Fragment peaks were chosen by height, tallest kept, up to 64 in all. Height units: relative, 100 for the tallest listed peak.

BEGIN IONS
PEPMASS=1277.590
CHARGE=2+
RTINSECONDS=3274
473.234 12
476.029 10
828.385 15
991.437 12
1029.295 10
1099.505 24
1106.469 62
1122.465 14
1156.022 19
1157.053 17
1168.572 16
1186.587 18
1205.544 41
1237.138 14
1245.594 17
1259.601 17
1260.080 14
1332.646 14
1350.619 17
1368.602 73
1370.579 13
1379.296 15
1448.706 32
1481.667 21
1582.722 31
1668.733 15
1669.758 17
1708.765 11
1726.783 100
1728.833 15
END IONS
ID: DGAIFN(-nh3)GAVGSTLYVDEM(ox)ELYYK (very low, 35%)
Precursor neutral mass: 2553.165 Da
Interpreted peaks: 473.234 (y(3)), 991.437 (y(7)), 1106.469 (y(8)), 1205.544 (y(9)), 1368.602 (y(10)), 1481.667 (y(11)), 1582.722 (y(12)), 1669.758 (y(13)), 1726.783 (y(14)), 1099.505 (y(19)++), 828.385 (b(9)), 1186.587 (b(13)), 1448.706 (b(15)), 1350.619 (y(10)-H2O), 1708.765 (y(14)-H2O), 1168.572 (b(13)-H2O)

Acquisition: Source species: Prevotella intermedia ATCC 25611 = DSM 20706. Sample details: strain: ATCC 25611. Peptides were produced with trypsin as the protease. Instrument for these spectra: Orbitrap Fusion Lumos.